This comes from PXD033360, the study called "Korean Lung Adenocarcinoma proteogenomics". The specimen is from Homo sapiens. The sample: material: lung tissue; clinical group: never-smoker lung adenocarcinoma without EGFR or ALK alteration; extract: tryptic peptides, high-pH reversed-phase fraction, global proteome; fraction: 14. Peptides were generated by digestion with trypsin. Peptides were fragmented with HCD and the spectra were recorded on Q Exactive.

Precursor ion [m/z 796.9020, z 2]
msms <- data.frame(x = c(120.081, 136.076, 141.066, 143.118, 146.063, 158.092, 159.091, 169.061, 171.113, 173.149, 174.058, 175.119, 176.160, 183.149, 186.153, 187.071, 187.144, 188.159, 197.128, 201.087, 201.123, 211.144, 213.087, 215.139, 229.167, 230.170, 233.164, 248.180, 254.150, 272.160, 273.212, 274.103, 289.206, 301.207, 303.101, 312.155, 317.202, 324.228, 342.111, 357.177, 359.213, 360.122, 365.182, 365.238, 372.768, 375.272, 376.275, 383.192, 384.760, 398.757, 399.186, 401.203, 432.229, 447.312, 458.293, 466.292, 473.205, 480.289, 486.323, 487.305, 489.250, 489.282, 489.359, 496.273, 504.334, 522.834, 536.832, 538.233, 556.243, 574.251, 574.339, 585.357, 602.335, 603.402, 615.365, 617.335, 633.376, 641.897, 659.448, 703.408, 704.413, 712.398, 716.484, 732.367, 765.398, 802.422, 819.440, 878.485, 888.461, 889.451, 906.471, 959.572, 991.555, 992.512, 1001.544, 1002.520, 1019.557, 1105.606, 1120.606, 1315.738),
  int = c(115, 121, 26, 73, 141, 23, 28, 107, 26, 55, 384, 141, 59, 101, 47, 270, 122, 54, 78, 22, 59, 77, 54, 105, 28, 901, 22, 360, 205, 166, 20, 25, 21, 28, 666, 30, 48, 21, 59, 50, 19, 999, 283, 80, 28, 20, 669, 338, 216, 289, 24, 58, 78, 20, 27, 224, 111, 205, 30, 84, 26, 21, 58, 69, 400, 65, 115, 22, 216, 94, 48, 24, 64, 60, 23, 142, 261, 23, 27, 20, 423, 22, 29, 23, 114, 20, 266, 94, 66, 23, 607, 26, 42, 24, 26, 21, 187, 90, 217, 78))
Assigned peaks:
- y(1), 376.275
- y(2), 504.334
- y(3), 633.376
- y(4), 704.413
- y(5), 819.440
- y(6), 906.471
- y(7), 1019.557
- y(8), 1120.606
- b(1), 174.058
- b(2), 303.101
- b(3), 360.122
- b(4), 473.205
- b(5), 574.251
- y(2)-H2O, 486.323
- y(2)-NH3, 487.305
- y(3)-H2O, 615.365
- y(6)-H2O, 888.461
- y(6)-NH3, 889.451
- y(7)-H2O, 1001.544
- y(7)-NH3, 1002.520
- b(3)-H2O, 342.111
- b(5)-H2O, 556.243
- a(1), 146.063
- int(GL-CO), 143.118
- int(EG-H2O), 169.061
- int(GL), 171.113
- int(EG), 187.071
- int(LT-CO), 187.144
- int(LT-H2O), 197.128
- int(AE), 201.087
- int(LS), 201.123
- int(LT), 215.139
- int(GLT-H2O), 254.150
- int(GLT), 272.160
- int(SDA), 274.103
- int(EGLT), 401.203
- whole tag, 230.170
Top candidate: [Acetyl]-MEGLTLSDAEQK[TMT6plex], probability 99%
Molecular formula: C64[13C]4H114N15[15N]O25S | Theoretical neutral mass: 1591.7966 Da | Error: -4.5 ppm | Backbone bonds with an ion: 11 of 11 | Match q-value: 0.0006 | Source protein: RalBP1-associated Eps domain-containing protein 1 (REPS1, Q96D71) | Location: 1-12 | Taxon: Homo sapiens | Neutral mass: 1591.789 Da | Residues whose order the peaks leave open: none
Likely interfering peptide: [TMT6plex]-SDGIYIINLK[TMT6plex] (2+, m/z 797.48): b(2) 432.229, b(3) 489.250, y(2) 489.359, b(4) 602.335, y(3) 603.402, y(4) 716.484, b(5) 765.398, b(6) 878.485, b(8) 1105.606